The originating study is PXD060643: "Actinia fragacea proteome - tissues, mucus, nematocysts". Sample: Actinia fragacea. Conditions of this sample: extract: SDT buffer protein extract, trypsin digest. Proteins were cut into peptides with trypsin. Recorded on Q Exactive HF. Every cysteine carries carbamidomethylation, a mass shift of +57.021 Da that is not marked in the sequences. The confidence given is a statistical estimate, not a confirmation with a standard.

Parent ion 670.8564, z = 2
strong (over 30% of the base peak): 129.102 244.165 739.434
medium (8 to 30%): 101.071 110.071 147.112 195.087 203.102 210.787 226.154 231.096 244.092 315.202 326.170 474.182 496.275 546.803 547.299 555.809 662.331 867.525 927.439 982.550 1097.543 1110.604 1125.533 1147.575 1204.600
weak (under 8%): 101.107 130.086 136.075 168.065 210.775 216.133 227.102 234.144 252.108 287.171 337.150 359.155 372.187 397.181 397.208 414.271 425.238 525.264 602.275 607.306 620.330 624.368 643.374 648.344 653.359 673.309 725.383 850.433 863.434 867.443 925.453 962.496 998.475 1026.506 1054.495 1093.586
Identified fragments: 147.112 y1 +K; 244.165 y2 +P; 315.202 y3 +A; 414.271 y4 +V; 739.434 y7 +PEV; 867.525 y8 +K; 982.550 y9 +D; 1110.604 y10 +Q; 555.809 y10++; 620.330 y11++ +E; 231.096 b2 +TE; 359.155 b3 +Q; 474.182 b4 +D; 602.275 b5 +K; 927.439 b8 +PEV; 1026.506 b9 +V; 1097.543 b10 +A; 129.102 y1-H2O; 130.086 y1-NH3; 226.154 y2-H2O; 624.368 y6-H2O; 1093.586 y10-NH3; 546.803 y10-H2O++; 547.299 y10-NH3++; 203.102 a2; 227.102 internal PE; 244.092 internal QD; 326.170 internal PEV; 372.187 internal QDK; 425.238 internal PEVV; 496.275 internal PEVVA; 101.071 imm(Q); 101.107 imm(K)
Best hit: TEQDKPEVVAPK
Confidence: high, 99%
Modifications: none
Formula: C58H97N15O21
Share of listed intensity explained: 71%
Bonds covered: 9 of 11
Observed mass: 1339.698 Da
Residues the ladder does not order: P6-V8